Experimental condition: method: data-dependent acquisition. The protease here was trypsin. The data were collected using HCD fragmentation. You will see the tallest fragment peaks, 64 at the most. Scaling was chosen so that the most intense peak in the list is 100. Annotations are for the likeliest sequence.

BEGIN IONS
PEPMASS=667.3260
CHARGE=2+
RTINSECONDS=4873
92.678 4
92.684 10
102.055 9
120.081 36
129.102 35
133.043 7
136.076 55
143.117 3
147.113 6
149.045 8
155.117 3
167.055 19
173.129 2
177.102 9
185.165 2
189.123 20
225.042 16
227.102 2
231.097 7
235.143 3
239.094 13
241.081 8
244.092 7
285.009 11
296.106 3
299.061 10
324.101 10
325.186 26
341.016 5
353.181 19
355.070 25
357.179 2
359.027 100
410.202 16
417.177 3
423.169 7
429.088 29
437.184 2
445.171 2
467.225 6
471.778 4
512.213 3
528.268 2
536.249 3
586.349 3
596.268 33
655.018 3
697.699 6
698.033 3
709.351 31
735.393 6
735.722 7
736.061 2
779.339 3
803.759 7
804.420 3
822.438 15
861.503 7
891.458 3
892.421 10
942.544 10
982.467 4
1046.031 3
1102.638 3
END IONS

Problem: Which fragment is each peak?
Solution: 189.123 -> y2 +VA; 512.213 -> y4 +C[Carbamidomethyl]Y; 353.181 -> b4; 410.202 -> b5 +G; 467.225 -> b6 +G; 596.268 -> b7 +E; 709.351 -> b8 +I; 822.438 -> b9 +I; 982.467 -> b10 +C[Carbamidomethyl]; 804.420 -> b9-H2O; 325.186 -> a4; 244.092 -> int. GGE; 357.179 -> int. LGGE; 423.169 -> int. C[Carbamidomethyl]YV; 437.184 -> int. IC[Carbamidomethyl]Y; 102.055 -> imm(E); 133.043 -> imm(C(cam)); 136.076 -> imm(Y)

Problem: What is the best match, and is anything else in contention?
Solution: [Gln->pyro-Glu]-QAGLGGEIIC[Carbamidomethyl]YVA
Probability correct: 90%
Lower-ranked matches: [Gln->pyro-Glu]-QAGLGGEILC[Carbamidomethyl]YVA 10%

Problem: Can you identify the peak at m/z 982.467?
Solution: Ion: b10. m/z: 982.467. Corresponds to the first 10 residues (QAGLGGEIIC), charge 1+.

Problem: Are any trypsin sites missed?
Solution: None were missed.

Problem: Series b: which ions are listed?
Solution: b4, b5, b6, b7, b8, b9 and b10.